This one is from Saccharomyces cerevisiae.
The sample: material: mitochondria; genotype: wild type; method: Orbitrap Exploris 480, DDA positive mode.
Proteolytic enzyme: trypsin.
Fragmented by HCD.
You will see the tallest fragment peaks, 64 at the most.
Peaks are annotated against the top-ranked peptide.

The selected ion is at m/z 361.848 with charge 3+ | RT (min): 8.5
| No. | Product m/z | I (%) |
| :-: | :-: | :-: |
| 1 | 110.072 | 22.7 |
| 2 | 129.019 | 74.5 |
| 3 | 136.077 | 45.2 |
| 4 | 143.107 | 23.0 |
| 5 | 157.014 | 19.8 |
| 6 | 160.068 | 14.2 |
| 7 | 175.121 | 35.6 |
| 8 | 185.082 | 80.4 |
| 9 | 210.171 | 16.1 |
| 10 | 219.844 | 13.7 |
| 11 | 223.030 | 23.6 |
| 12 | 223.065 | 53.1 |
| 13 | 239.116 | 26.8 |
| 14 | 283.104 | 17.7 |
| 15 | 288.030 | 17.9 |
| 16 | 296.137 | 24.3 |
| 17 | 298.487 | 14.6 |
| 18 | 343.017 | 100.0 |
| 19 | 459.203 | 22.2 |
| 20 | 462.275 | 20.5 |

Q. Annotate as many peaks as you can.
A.
m/z 175.12: y1
m/z 462.28: y4
m/z 239.12: b2
m/z 296.14: b3
m/z 459.20: b4
m/z 110.07: H immonium
m/z 136.08: Y immonium

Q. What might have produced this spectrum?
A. THGYYVSTR
P(correct): 99%

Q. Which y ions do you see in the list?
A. y1 and y4.

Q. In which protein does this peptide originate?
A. Small ribosomal subunit protein uS2m (MRP4, P32902), residues 266 to 274.

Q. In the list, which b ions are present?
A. b2, b3 and b4.

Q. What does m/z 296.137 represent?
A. The m/z 296.137 peak is b3, meaning the first 3 residues (THG), charge 1+.